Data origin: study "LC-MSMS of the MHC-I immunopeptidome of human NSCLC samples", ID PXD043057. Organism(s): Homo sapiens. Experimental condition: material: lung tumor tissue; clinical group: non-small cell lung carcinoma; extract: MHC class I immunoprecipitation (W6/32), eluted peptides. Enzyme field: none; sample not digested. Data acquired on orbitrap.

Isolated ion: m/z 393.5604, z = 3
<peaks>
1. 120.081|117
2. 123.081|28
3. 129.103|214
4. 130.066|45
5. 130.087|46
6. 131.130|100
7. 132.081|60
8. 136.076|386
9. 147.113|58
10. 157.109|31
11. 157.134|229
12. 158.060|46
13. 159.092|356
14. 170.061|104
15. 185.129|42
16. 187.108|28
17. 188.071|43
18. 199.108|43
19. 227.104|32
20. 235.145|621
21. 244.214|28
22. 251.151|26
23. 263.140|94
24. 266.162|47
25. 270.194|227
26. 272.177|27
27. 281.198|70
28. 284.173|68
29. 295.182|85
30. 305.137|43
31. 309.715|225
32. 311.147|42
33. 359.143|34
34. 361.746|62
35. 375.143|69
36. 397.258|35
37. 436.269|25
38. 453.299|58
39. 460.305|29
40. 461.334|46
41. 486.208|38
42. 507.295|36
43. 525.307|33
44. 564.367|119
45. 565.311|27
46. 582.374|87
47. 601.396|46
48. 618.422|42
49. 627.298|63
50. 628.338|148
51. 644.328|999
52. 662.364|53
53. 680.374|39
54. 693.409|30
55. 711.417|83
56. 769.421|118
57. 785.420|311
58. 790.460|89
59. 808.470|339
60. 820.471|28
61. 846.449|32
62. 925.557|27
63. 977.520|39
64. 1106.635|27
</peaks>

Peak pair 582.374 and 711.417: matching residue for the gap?
A residue mass of 129.043, that of glutamate (E), matches the observed gap of 129.043.

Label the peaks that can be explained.
159.092 W immonium, 808.470 y(7), 157.134 a(2), 129.103 y(1)-H2O, 790.460 y(7)-H2O, 582.374 y(5), 711.417 y(6), 284.173 y(2), 147.113 y(1), 662.364 int. PEGKLH, 266.162 y(2)-H2O, 130.087 y(1)-NH3, 185.129 b(2), 977.520 y(8)-NH3, 397.258 y(3), 525.307 int. PEGKL, 693.409 y(6)-H2O, 436.269 int. GKLH

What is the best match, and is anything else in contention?
ALWPEGKLHK - very high, 99%

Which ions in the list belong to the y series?
y1, y2, y3, y5, y6 and y7.

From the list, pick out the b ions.
b2.

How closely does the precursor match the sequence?
Compared with the calculated m/z (393.5609), the error amounts to -1.2 ppm.